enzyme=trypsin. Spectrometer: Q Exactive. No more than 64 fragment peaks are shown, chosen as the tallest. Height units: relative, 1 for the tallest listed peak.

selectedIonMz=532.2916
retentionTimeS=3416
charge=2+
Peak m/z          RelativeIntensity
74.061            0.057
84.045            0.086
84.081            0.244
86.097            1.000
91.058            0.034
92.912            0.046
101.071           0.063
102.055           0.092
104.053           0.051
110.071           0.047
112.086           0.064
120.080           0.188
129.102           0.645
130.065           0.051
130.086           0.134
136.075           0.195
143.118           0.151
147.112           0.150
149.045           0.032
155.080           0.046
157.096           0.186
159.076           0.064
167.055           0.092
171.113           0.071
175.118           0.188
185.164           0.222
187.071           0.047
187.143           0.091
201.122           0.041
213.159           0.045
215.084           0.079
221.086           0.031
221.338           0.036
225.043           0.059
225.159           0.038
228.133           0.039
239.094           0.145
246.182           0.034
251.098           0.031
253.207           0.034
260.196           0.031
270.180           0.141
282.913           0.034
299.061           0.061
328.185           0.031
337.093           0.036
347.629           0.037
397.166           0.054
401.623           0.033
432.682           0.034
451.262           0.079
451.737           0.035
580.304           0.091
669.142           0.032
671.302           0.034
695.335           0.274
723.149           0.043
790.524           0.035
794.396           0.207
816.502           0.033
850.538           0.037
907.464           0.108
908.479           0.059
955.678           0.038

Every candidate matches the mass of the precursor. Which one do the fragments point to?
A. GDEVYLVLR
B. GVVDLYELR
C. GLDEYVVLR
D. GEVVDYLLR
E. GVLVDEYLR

Answer E: GVLVDEYLR. Number of matched b and y ions: 1 for A, 3 for B, 2 for C, 2 for D and 7 for E.

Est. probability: 0.99
Fragment annotation: y1 (175.118); y3 (451.262); y4 (580.304); y5 (695.335); y6 (794.396); b2 (157.096); b3 (270.180); a2 (129.102); internal VL-CO (185.164); internal VL (213.159); internal LVD (328.185); imm(E-H2O) (84.045); imm(L/I) (86.097); imm(E) (102.055); imm(R-NH3) (112.086); imm(Y) (136.075)